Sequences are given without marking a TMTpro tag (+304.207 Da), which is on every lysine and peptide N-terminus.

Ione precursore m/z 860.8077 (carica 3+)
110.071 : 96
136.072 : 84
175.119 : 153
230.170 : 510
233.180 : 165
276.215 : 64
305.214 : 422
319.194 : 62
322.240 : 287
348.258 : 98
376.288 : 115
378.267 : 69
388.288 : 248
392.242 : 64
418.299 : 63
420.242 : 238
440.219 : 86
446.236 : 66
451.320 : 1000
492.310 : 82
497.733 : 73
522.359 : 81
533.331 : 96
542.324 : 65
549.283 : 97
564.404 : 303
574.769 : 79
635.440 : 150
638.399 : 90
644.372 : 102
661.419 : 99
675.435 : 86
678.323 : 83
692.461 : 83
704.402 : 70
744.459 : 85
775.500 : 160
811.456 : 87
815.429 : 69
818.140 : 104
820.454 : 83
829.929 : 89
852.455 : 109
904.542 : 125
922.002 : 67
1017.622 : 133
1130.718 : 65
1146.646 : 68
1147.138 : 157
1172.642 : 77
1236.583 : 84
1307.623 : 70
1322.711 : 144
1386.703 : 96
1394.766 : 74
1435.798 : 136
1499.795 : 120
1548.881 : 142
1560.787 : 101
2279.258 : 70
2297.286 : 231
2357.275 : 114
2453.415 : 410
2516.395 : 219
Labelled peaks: 451.320 = y(1) +K, 564.404 = y(2) +L, 692.461 = y(3) +Q, 420.242 = b(1) +D, 549.283 = b(2) +E, 678.323 = b(3) +E, 1386.703 = b(6) +KM(+15.99)E, 1499.795 = b(7) +I, 675.435 = y(3)-NH3, 775.500 = y(4)-CH4SO, 904.542 = y(5)-CH4SO, 1017.622 = y(6)-CH4SO, 1322.711 = b(6)-CH4SO, 1435.798 = b(7)-CH4SO, 1548.881 = b(8)-CH4SO, 392.242 = a(1), 305.214 = whole tag
Leading candidate: DEEKM(+15.99)EILEM(+15.99)QLK
Certainty: 0.99
Alternatives: none close
Monoisotopic mass: 2579.4008 Da
Backbone bonds with an ion: 8 of 12
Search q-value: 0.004
Species: Mus musculus
Observed mass: 2579.401 Da
Order not shown by the fragments: K4-E6, L8-M10

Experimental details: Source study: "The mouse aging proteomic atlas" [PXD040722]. Sample origin: Mus musculus. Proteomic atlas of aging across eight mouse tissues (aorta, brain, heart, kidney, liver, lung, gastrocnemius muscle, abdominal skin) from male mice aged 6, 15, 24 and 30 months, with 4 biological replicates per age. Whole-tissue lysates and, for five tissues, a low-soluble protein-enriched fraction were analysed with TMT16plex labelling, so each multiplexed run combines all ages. Sample details: strain: C57BL/6J; genotype: wild type; mixed in run: ages 6, 15, 24 and 30 months. Digestion protease: trypsin. Spectrometer: Orbitrap Fusion Lumos.